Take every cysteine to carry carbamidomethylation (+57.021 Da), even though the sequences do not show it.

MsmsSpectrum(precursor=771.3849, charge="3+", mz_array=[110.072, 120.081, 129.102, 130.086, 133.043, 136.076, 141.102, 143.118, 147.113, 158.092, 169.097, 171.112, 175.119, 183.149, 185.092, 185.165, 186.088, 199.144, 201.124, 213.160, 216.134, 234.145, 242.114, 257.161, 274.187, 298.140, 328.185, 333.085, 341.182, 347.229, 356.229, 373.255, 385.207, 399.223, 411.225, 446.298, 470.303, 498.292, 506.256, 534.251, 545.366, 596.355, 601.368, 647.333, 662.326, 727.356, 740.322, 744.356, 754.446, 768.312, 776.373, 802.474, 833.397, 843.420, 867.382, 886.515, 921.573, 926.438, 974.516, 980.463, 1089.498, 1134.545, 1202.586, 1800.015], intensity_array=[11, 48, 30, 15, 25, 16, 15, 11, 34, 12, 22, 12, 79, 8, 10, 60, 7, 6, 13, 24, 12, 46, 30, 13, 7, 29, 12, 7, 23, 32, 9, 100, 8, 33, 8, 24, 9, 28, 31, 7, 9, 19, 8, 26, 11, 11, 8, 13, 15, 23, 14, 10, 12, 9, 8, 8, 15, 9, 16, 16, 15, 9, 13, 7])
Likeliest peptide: VLPAELEGFVVCGDGAEVVLSK with an aluminium ion in place of three protons (+23.958 Da); the site is not settled
Estimated confidence: 0.90
Measured neutral mass: 2311.133 Da
Matched peaks: a2 185.165, immonium F 120.081, y2 234.145, y1 147.113, internal AEVV 399.223, y3 347.229, a5 506.256, y1-H2O 129.102, b6 647.333, immonium C(cam) 133.043, b2 213.160, y4 446.298, y10 974.516, b9 980.463, y1-NH3 130.086, b7 776.373, b8 833.397, y2-H2O 216.134, internal EVV 328.185, y8 802.474, y11 1134.545, y5 545.366, b5 534.251, internal CGD 333.085

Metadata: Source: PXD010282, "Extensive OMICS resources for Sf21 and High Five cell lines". The study covers Spodoptera frugiperda and Trichoplusia ni. Sample details: strain: Sf21; material: cells; extract: tryptic peptides, high pH reversed-phase prefractionated; method: MaxQuant Andromeda peak list, HCD FTMS. Enzymatic digestion was performed using trypsin. Fragments with a clear isotope pattern were recalculated as singly charged ions.